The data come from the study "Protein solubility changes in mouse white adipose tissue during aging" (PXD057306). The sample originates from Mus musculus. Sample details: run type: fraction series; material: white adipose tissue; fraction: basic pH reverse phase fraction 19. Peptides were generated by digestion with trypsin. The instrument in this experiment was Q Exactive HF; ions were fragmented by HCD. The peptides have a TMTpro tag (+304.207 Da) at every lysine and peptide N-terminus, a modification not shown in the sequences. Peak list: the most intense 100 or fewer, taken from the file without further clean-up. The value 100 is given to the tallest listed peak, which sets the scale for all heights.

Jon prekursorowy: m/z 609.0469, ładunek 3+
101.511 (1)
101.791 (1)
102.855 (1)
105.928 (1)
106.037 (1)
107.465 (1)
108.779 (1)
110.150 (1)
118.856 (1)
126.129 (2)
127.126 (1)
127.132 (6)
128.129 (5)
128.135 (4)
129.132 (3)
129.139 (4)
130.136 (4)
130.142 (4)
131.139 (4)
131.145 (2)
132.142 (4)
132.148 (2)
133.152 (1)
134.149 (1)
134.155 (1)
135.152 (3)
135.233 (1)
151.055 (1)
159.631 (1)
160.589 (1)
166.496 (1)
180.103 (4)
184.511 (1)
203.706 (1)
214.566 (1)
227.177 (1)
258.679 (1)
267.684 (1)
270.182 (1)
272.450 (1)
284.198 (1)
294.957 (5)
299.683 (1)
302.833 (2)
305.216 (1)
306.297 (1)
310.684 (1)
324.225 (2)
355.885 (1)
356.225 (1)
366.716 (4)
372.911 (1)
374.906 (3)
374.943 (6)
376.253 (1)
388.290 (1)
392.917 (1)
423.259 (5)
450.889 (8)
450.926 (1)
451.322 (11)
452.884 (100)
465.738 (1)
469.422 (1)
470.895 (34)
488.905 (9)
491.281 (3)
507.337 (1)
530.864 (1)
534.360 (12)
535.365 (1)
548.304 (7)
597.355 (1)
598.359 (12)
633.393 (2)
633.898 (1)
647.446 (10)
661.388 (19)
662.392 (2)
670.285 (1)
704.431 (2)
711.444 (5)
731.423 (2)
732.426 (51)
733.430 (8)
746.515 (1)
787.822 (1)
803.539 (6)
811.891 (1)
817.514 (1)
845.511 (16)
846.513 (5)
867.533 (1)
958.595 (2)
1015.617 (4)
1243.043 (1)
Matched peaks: [(451.32, "y1 +K"), (598.36, "y2 +M(ox)"), (299.68, "y2(2+)"), (711.44, "y3 +L"), (356.23, "y3(2+)"), (867.53, "y5 +GV"), (376.25, "b1 +A"), (491.28, "b2 +D"), (548.30, "b3 +G"), (661.39, "b4 +L"), (732.43, "b5 +A"), (845.51, "b6 +I"), (958.60, "b7 +L"), (1015.62, "b8 +G"), (534.36, "y2-64"), (267.68, "y2-64(2+)"), (647.45, "y3-64"), (324.23, "y3-64(2+)"), (746.52, "y4-64"), (803.54, "y5-64"), (633.39, "a4"), (704.43, "a5"), (817.51, "a6"), (270.18, "int(LGV)"), (284.20, "int(ILG)"), (305.22, "whole tag"), (126.13, "reporter ion"), (127.13, "reporter ion"), (127.13, "reporter ion"), (128.13, "reporter ion"), (128.14, "reporter ion"), (129.13, "reporter ion"), (129.14, "reporter ion"), (130.14, "reporter ion"), (130.14, "reporter ion"), (131.14, "reporter ion"), (131.15, "reporter ion"), (132.14, "reporter ion"), (132.15, "reporter ion"), (133.15, "reporter ion"), (134.15, "reporter ion"), (134.16, "reporter ion"), (135.15, "reporter ion"), (535.37, "y2-64 isotope"), (662.39, "b4 isotope"), (733.43, "b5 isotope"), (846.51, "b6 isotope")]
Top hit: ADGLAILGVLM(ox)K
Estimated probability: 99%
Elemental formula: C70[13C]14H147N15[15N]4O22S
Bonds covered: 11 of 11
Residues the ladder does not order: none